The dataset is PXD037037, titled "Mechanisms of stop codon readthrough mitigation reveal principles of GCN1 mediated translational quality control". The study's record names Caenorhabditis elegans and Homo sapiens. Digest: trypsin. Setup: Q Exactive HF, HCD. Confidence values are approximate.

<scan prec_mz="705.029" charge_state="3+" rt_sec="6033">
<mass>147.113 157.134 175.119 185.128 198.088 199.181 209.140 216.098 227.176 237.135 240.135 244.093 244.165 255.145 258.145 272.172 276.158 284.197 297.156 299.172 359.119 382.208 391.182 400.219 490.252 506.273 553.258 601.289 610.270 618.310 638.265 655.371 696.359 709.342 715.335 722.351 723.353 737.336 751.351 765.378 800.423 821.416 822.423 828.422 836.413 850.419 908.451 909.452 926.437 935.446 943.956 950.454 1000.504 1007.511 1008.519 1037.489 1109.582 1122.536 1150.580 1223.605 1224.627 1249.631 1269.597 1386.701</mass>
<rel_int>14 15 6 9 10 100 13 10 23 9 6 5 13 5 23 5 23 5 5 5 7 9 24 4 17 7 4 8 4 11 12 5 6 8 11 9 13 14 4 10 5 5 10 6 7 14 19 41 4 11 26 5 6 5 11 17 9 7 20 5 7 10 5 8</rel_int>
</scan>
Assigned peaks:
147.113 y1 +K
276.158 y2 +E
391.182 y3 +D
490.252 y4 +V
618.310 y5 +Q
765.378 y6 +F
836.413 y7 +A
950.454 y8 +N
1037.489 y9 +S
1150.580 y10 +L
1249.631 y11 +V
1386.701 y12 +H
943.956 y18^2+
1000.504 y19^2+ +L
227.176 b2 +LL
284.197 b3 +G
258.145 y2-H2O
601.289 y5-NH3
935.446 y18-NH3^2+
199.181 a2
209.140 internal HV-CO
237.135 internal HV
Peptide call: LLGSGNGQHVLSNAFQVDEK
Est. probability: 99%
Modifications: none | Backbone bonds with an ion: 15 of 19 | Protein: 2-hydroxyacyl-CoA lyase 2 (T26C12.1, O61856) | Protein positions: 34-53 | Organism: Caenorhabditis elegans | Precursor neutral mass: 2112.065 Da | Order taken from the database: S4-Q8
Likely interfering peptide: ALNTVSVSEFSPR (2+, m/z 703.87): y1 175.119, b2 185.128, y2 272.172, b3 299.172, b4 400.219, y4 506.273, y6 722.351, y7 821.416, y8 908.451, y9 1007.511